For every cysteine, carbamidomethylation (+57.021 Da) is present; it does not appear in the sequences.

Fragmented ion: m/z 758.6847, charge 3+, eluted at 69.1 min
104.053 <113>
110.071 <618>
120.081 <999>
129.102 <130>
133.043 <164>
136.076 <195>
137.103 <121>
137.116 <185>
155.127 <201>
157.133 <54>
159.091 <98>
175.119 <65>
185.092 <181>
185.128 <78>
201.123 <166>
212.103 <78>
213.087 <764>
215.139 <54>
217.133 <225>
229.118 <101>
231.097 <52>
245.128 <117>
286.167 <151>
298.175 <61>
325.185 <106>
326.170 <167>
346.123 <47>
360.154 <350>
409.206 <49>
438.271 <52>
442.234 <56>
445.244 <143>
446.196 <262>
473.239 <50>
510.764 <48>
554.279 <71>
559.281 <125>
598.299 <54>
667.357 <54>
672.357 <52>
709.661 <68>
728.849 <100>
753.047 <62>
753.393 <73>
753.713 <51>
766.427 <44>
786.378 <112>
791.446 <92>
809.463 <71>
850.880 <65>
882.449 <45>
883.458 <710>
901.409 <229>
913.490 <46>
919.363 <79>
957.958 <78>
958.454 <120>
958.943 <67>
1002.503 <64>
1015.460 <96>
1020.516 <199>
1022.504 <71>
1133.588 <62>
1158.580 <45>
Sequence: FPDITEDCYLHPNILCMK(+8)
Assignment confidence: 99%
Lower-ranked matches: -
Calculated monoisotopic mass: 2273.0410 Da
Error: -3.8 ppm
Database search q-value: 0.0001
From protein: TATA box-binding protein-associated factor RNA polymerase I subunit B (TAF1B, Q53T94)
Organism: Homo sapiens
Measured neutral mass: 2273.032 Da
Order taken from the database: E6-D7, C8-L10, P12-N13
Matched peaks:
104.053 <113> immonium M
110.071 <618> immonium H
120.081 <999> immonium F
129.102 <130> ?
133.043 <164> immonium C(cam)
136.076 <195> immonium Y
137.103 <121> ?
137.116 <185> y1-H2O
155.127 <201> y1
157.133 <54> ?
159.091 <98> ?
175.119 <65> ?
185.092 <181> int. PD-CO
185.128 <78> ?
201.123 <166> int. DI-CO
212.103 <78> int. PN
213.087 <764> int. PD
215.139 <54> int. IT
217.133 <225> a2
229.118 <101> int. DI
231.097 <52> int. TE
245.128 <117> b2
286.167 <151> y2
298.175 <61> ?
325.185 <106> int. PNI
326.170 <167> int. PDI
346.123 <47> int. TED
360.154 <350> b3
409.206 <49> ?
438.271 <52> int. PNIL
442.234 <56> y7++
445.244 <143> a4
446.196 <262> y3
473.239 <50> b4
510.764 <48> y8++
554.279 <71> ?
559.281 <125> y4
598.299 <54> int. PNILC
667.357 <54> ?
672.357 <52> y5
709.661 <68> y17+++
728.849 <100> y11++
753.047 <62> ?
753.393 <73> ?
753.713 <51> ?
766.427 <44> ?
786.378 <112> ?
791.446 <92> ?
809.463 <71> ?
850.880 <65> y13++
882.449 <45> ?
883.458 <710> y7
901.409 <229> y14++
913.490 <46> ?
919.363 <79> ?
957.958 <78> y15++
958.454 <120> y15++ isotope
958.943 <67> ?
1002.503 <64> ?
1015.460 <96> y16++
1020.516 <199> y8
1022.504 <71> ?
1133.588 <62> ?
1158.580 <45> ?

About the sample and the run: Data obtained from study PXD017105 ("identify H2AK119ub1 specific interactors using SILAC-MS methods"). Organism: Homo sapiens. Experimental condition: strain: HEK293T; material: nuclear extract pull-down; extract: mononucleosome pull-down, in-gel digest; bait: H2AK119ub1 mononucleosome and unmodified H2A mononucleosome mixed. The protease used was trypsin. The peptide ions were fragmented by HCD; the mass spectrometer was Q Exactive.